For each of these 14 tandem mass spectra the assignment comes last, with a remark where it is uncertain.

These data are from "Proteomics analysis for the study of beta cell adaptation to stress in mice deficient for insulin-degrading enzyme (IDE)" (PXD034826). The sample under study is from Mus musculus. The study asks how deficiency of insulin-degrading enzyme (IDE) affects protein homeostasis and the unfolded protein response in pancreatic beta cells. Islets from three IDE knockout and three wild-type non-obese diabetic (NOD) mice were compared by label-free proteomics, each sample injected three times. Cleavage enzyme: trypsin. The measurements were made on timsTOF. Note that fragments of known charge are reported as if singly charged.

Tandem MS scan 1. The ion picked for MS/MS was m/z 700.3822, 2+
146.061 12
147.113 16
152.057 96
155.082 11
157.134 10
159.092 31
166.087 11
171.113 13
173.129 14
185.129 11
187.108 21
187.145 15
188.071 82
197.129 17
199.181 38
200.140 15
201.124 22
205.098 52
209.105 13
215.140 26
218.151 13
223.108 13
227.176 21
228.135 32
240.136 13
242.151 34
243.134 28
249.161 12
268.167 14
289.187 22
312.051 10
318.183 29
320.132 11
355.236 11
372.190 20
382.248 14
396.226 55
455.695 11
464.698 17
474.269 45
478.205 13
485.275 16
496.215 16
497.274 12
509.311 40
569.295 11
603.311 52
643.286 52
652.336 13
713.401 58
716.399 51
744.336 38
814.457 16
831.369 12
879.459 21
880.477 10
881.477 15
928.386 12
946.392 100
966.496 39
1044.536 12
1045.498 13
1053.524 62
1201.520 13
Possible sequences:
1. GSLNITTPGIQIW [0.90]
Chemical formula: C64H102N16O19; Mass error: -0.6 ppm
Assignments: 205.098 is y1, 318.183 is y2, 713.401 is y6, 814.457 is y7, 372.190 is b4, 485.275 is b5, 240.136 is b3-H2O, 569.295 is b6-NH3, 159.092 is imm(W)

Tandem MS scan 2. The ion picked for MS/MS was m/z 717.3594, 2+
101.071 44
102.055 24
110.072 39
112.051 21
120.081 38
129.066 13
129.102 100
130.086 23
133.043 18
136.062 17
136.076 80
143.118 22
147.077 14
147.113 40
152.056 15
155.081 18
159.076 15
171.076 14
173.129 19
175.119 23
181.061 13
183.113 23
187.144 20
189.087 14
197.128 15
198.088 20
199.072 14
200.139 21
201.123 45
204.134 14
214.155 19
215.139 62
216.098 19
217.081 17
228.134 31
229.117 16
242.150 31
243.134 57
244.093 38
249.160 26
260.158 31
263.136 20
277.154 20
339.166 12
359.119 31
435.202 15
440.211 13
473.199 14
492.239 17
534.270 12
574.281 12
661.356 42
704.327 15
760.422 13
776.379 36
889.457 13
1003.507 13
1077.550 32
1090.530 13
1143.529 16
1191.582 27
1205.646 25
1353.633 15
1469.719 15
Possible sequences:
1. IETSNLDGETNLK [0.99]
Chemical formula: C59H100N16O25; Mass error: -0.2 ppm
Assignments: 147.113 is y1, 661.356 is y6, 776.379 is y7, 889.457 is y8, 1003.507 is y9, 1090.530 is y10, 1191.582 is y11, 243.134 is b2, 129.102 is y1-H2O, 130.086 is y1-NH3, 215.139 is a2, 102.055 is imm(E)

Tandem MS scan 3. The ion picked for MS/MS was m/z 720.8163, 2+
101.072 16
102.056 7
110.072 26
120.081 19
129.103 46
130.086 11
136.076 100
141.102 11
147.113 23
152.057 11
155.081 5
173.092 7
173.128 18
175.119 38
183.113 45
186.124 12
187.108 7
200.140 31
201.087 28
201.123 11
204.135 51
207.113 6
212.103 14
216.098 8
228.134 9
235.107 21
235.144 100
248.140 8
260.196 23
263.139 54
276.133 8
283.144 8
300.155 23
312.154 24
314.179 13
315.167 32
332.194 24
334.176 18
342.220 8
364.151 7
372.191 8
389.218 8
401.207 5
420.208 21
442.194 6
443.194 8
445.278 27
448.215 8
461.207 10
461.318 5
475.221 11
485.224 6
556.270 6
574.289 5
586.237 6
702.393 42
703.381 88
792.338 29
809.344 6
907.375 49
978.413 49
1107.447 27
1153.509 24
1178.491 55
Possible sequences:
1. VYAEAN(+0.98)SQESADR [0.95]
Chemical formula: C58H89N17O26; Mass error: +1.1 ppm
Assignments: 175.119 is y1, 448.215 is y4, 907.375 is y8, 978.413 is y9, 1107.447 is y10, 1178.491 is y11, 263.139 is b2, 334.176 is b3, 235.144 is a2, 364.151 is internal YAE, 101.072 is imm(Q), 102.056 is imm(E), 136.076 is imm(Y)

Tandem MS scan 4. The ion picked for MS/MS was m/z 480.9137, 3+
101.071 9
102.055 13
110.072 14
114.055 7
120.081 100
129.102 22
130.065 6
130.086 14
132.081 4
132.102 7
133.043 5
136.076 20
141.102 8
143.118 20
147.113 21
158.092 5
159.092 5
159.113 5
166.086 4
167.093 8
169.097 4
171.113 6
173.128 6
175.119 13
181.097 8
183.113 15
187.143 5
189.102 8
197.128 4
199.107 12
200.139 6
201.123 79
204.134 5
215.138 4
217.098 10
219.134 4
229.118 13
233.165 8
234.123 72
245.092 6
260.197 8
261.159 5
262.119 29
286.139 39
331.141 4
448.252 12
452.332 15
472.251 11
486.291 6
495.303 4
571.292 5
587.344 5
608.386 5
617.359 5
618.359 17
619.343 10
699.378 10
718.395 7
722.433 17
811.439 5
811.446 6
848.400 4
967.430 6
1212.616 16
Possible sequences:
1. DLAGC(+57.02)IH(+57.02)GLSNVK [0.40]
Assignments: 147.113 is y1, 617.359 is y6, 811.439 is y7, 571.292 is y10²⁺, 1212.616 is y11, 229.118 is b2, 129.102 is y1-H2O, 130.086 is y1-NH3, 201.123 is a2, 331.141 is internal GC(+57.02)I, 110.072 is imm(H), 133.043 is imm(C(cam))

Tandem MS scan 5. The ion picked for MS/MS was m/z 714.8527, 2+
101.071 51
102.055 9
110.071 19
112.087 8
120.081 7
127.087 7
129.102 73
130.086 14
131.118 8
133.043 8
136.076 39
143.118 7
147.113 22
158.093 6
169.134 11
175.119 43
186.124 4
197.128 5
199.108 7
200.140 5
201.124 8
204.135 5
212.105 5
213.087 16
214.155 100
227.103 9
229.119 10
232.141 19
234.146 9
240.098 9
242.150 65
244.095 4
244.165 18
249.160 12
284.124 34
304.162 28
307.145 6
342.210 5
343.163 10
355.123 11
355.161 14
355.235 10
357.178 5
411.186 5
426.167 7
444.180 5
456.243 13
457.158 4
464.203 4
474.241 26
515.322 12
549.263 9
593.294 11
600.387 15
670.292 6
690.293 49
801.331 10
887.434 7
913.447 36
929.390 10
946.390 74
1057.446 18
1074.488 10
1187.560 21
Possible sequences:
1. (+57.02)-ALLQQQPEDDSK [0.70]
Assignments: 147.113 is y1, 234.146 is y2, 464.203 is y4, 690.293 is y6, 1074.488 is y9, 1187.560 is y10, 242.150 is b2, 355.235 is b3, 129.102 is y1-H2O, 130.086 is y1-NH3, 801.331 is y7-NH3, 929.390 is y8-NH3, 1057.446 is y9-NH3, 101.071 is a1, 214.155 is a2, 355.161 is internal QPE, 457.158 is internal PEDD, 102.055 is imm(E)

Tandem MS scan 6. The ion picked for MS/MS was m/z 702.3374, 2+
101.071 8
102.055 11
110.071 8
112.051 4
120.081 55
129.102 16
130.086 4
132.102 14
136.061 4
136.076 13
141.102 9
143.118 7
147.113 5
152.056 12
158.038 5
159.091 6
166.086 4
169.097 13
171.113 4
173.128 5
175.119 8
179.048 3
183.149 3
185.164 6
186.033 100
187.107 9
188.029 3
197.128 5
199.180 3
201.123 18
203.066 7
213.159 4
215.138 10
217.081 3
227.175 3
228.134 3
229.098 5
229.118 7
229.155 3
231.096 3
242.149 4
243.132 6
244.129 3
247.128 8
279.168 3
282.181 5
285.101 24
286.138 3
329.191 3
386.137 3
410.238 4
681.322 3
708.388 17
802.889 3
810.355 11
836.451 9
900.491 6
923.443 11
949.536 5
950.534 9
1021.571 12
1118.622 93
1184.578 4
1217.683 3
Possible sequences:
1. DLISHDELFSDI [0.75]
Assignments: 132.102 is y1, 247.128 is y2, 229.118 is b2, 681.322 is b6, 810.355 is b7, 923.443 is b8, 201.123 is a2, 102.055 is imm(E), 110.071 is imm(H), 120.081 is imm(F)

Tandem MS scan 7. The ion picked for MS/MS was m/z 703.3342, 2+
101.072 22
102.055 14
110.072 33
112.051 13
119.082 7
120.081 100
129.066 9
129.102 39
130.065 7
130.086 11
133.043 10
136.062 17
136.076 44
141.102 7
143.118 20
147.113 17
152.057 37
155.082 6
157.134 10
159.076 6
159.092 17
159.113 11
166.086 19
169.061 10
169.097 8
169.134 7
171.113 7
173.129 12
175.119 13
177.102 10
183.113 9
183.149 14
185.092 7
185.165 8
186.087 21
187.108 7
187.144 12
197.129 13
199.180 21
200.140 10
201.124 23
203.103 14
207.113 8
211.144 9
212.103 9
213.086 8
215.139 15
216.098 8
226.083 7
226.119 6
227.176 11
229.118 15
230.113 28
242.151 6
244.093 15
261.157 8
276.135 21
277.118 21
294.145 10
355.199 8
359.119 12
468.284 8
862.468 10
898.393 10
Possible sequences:
1. GQNEDPGSLLTQF [0.80]
Assignments: 166.086 is y1, 294.145 is y2, 862.468 is y8, 186.087 is b2, 898.393 is b9, 276.135 is y2-H2O, 277.118 is y2-NH3, 169.061 is b2-NH3, 355.199 is internal PGSL, 359.119 is internal NED, 468.284 is internal PGSLL, 101.072 is imm(Q), 102.055 is imm(E), 120.081 is imm(F)

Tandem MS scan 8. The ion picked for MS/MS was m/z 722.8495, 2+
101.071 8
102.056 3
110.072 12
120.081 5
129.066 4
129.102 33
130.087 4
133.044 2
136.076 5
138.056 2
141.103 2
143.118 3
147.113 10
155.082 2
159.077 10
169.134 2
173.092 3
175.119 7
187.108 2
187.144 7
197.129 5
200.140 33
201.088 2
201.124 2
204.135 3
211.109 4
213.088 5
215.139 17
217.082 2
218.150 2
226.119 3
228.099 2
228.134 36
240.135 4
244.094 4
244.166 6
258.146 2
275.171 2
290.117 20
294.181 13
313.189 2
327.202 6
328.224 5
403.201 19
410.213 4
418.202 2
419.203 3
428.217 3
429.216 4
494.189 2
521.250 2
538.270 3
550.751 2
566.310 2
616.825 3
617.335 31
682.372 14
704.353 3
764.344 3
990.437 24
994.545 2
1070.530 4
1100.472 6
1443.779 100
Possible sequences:
1. (+57.02)-GLVQPESQSEDAK [0.75]
Assignments: 147.113 is y1, 218.150 is y2, 764.344 is y7, 990.437 is y9, 228.134 is b2, 327.202 is b3, 129.102 is y1-H2O, 130.087 is y1-NH3, 201.124 is y2-NH3, 550.751 is y10-H2O²⁺, 200.140 is a2, 101.071 is imm(Q), 102.056 is imm(E)

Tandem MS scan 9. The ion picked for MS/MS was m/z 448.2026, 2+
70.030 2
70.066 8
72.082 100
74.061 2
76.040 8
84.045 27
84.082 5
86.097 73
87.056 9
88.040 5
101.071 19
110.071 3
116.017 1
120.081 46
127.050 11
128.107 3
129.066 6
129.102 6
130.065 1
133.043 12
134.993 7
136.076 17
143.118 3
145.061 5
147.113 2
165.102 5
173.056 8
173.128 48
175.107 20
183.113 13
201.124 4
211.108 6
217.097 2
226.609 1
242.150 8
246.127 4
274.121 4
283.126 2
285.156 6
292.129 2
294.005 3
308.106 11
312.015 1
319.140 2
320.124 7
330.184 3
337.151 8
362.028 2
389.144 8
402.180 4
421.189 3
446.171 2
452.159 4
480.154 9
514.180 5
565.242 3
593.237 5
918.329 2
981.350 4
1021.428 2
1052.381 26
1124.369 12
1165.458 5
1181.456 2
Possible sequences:
1. GDFC(+57.02)IQVG [0.75]
Assignments: 76.040 is y1, 175.107 is y2, 173.056 is b2, 320.124 is b3, 480.154 is b4, 593.237 is b5, 285.156 is y3-H2O, 145.061 is a2, 292.129 is a3, 452.159 is a4, 565.242 is a5, 242.150 is internal IQ, 246.127 is internal C(+57.02)I-CO, 274.121 is internal C(+57.02)I, 308.106 is internal FC(+57.02), 402.180 is internal C(+57.02)IQ, 421.189 is internal FC(+57.02)I, 72.082 is imm(V), 84.045 is imm(Q-NH3), 86.097 is imm(L/I), 88.040 is imm(D), 101.071 is imm(Q), 120.081 is imm(F), 133.043 is imm(C(cam))

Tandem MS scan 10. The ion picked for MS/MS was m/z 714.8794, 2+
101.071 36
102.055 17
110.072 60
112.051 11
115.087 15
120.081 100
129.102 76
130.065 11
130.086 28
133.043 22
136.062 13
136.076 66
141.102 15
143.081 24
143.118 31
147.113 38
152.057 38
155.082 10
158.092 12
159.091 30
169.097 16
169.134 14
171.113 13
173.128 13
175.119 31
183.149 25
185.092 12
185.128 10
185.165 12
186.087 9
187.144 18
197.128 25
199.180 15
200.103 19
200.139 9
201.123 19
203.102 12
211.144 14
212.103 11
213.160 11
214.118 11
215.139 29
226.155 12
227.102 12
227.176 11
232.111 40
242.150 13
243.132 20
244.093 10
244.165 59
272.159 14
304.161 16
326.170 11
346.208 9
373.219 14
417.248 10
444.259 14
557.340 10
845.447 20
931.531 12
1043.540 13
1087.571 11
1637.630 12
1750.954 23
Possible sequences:
1. AAAQELWELAAQK [0.80]
Assignments: 147.113 is y1, 346.208 is y3, 417.248 is y4, 845.447 is y7, 1087.571 is y9, 143.081 is b2, 214.118 is b3, 129.102 is y1-H2O, 130.086 is y1-NH3, 115.087 is a2, 101.071 is imm(Q), 102.055 is imm(E), 159.091 is imm(W)

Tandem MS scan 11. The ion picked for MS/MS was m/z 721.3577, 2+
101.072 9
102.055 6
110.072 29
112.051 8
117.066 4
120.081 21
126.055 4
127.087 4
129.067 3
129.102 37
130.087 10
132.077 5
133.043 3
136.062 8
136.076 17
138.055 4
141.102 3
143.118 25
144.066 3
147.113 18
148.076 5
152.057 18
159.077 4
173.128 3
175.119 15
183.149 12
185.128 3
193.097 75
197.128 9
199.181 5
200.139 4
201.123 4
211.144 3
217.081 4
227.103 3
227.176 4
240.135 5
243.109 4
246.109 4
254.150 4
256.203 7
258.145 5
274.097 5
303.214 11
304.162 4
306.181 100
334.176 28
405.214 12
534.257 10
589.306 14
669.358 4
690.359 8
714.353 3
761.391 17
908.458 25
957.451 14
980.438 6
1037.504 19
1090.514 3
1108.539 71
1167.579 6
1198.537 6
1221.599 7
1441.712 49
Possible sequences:
1. (+57.02)-YLAEFATGNDRK [0.70]
Assignments: 147.113 is y1, 303.214 is y2, 589.306 is y5, 690.359 is y6, 761.391 is y7, 908.458 is y8, 1037.504 is y9, 1108.539 is y10, 334.176 is b2, 405.214 is b3, 534.257 is b4, 129.102 is y1-H2O, 130.087 is y1-NH3, 193.097 is a1, 306.181 is a2, 1441.712 is precursor, 159.077 is internal TG, 185.128 is internal LA, 102.055 is imm(E), 120.081 is imm(F), 136.076 is imm(Y)

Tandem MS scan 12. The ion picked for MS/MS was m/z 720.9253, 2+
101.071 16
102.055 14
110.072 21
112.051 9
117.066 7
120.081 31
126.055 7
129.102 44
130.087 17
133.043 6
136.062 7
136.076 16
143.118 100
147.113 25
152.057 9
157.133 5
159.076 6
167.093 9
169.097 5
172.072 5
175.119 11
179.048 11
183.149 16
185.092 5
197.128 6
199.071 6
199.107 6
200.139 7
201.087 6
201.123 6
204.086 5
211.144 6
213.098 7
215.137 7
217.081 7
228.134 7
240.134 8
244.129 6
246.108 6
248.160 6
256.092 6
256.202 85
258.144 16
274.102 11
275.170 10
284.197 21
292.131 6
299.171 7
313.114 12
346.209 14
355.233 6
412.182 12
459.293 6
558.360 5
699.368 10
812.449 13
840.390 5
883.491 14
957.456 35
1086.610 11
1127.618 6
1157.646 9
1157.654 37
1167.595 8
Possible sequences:
1. (+57.02)-IIAGDKEVVIAQK [0.70]
Assignments: 147.113 is y1, 275.170 is y2, 346.209 is y3, 459.293 is y4, 558.360 is y5, 1086.610 is y10, 1157.654 is y11, 284.197 is b2, 355.233 is b3, 883.491 is b8, 129.102 is y1-H2O, 130.087 is y1-NH3, 258.144 is y2-NH3, 143.118 is a1, 256.202 is a2, 244.129 is internal DK, 101.071 is imm(Q), 102.055 is imm(E)

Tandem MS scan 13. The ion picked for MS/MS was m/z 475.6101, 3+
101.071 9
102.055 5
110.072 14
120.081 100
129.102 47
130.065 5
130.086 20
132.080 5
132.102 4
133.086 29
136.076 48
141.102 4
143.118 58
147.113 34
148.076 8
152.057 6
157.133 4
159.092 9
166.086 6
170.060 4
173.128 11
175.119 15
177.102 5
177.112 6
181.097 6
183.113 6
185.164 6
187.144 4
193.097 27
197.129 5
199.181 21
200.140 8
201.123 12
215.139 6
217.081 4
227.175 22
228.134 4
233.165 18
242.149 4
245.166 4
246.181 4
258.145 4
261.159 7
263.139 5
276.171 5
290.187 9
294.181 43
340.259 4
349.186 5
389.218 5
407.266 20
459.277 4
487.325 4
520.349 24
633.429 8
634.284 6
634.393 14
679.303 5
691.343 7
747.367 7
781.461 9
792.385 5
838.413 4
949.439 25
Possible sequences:
1. (+57.02)-YKDTNLLILFK [0.65]
2. YK(+57.02)DTNLLILFK [0.05]
Assignments, taking the likeliest candidate: 147.113 is y1, 294.181 is y2, 407.266 is y3, 520.349 is y4, 633.429 is y5, 349.186 is b2, 679.303 is b5, 792.385 is b6, 129.102 is y1-H2O, 130.086 is y1-NH3, 276.171 is y2-H2O, 193.097 is a1, 199.181 is internal LL-CO, 200.140 is internal NL-CO, 217.081 is internal DT, 227.175 is internal LL, 228.134 is internal NL, 233.165 is internal LF-CO, 261.159 is internal LF, 340.259 is internal LLI, 487.325 is internal LILF, 120.081 is imm(F), 136.076 is imm(Y)

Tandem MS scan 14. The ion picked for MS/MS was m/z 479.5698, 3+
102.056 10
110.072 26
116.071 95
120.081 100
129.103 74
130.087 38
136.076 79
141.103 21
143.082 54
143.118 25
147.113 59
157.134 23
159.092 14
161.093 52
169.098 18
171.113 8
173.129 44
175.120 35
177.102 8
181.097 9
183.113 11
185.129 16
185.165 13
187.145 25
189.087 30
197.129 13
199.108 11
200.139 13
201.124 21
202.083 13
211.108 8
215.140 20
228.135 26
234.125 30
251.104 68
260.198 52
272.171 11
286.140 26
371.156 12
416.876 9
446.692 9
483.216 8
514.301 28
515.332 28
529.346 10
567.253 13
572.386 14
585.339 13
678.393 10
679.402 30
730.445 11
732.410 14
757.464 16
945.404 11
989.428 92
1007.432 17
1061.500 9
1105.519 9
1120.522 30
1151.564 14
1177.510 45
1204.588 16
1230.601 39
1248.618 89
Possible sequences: not identified